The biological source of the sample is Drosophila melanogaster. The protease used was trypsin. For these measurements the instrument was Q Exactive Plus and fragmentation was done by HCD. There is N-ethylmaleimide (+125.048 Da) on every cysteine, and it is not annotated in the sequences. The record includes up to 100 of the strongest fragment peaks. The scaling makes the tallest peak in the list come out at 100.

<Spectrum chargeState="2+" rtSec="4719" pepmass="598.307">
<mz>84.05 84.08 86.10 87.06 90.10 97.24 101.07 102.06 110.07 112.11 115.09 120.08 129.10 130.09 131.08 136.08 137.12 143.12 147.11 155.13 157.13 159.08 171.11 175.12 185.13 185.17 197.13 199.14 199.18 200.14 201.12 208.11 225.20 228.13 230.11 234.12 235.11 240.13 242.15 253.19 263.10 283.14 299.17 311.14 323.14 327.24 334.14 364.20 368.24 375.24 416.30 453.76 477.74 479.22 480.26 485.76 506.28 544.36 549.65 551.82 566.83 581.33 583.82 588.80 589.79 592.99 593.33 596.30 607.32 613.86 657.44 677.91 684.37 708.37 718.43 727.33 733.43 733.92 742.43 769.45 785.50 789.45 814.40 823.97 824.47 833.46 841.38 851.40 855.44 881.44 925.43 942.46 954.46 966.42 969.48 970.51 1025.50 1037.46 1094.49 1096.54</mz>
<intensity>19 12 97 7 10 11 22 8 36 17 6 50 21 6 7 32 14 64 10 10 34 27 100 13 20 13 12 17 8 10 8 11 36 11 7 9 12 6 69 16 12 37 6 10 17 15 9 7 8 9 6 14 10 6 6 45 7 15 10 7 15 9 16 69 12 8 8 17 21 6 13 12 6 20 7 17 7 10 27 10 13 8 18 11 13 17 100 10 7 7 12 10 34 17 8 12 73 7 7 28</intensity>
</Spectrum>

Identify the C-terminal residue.
Lysine (K)

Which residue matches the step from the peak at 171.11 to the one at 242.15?
Spacing 71.04 -> alanine (A), residue mass 71.04.

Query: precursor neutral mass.
1194.599 Da, the result of (m/z minus 1.00728) times 2.

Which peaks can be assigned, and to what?
- 155.13: y1
- 368.24: y4
- 596.30: y5
- 727.33: y6
- 841.38: y7
- 954.46: y8
- 477.74: y8++
- 1025.50: y9
- 1096.54: y10
- 171.11: b2
- 242.15: b3
- 137.12: y1-H2O
- 143.12: a2
- 589.79: precursor-NH3++
- 299.17: internal AIN
- 86.10: L/I immonium
- 87.06: N immonium

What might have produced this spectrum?
VAAINMCGGVK(+8), probability 99%

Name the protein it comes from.
EG:22E5.5 protein (EG:22E5.5, Q7K7B5), residues 554 to 564 (not unique: other genes encoding it, 1).